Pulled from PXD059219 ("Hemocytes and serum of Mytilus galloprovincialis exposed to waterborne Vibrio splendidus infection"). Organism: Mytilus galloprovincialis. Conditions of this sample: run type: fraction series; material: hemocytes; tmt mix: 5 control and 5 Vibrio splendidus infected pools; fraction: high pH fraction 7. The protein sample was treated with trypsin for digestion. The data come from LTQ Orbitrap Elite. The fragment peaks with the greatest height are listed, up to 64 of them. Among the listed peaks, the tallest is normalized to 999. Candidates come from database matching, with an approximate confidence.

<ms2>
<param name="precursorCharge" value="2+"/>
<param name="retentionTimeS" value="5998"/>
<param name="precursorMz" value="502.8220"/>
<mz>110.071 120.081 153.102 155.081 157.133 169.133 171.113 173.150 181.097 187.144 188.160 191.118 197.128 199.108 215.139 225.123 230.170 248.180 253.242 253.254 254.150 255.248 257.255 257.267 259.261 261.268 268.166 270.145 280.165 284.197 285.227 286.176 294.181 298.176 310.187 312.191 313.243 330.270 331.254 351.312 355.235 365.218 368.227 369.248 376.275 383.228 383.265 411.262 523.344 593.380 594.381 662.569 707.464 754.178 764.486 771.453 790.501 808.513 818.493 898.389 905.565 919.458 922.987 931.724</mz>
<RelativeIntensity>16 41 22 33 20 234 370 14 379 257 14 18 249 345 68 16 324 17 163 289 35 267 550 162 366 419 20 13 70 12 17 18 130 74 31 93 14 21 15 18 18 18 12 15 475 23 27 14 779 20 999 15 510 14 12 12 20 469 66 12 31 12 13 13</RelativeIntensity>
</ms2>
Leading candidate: VPTLAFK[TMT6plex]
Confidence: very high
Formula: C46[13C]4H82N9[15N]O11; Matched intensity: 68%; Bonds covered: 6 of 6; Order not fixed by the main ion series: none
Labelled peaks: 120.08 imm F, 169.13 a2, 171.11 int PT-CO, 181.10 int PT-H2O, 187.14 int TL-CO, 197.13 b2, 199.11 int PT, 215.14 int TL, 230.17 cleaved tag, 268.17 int TLA-H2O, 280.17 b3-H2O, 286.18 int TLA, 294.18 int PTL-H2O, 298.18 b3, 312.19 int PTL, 376.28 y1, 383.23 int PTLA, 383.27 a4, 411.26 b4, 523.34 y2, 594.38 y3, 707.46 y4, 790.50 y5-H2O, 808.51 y5, 905.57 y6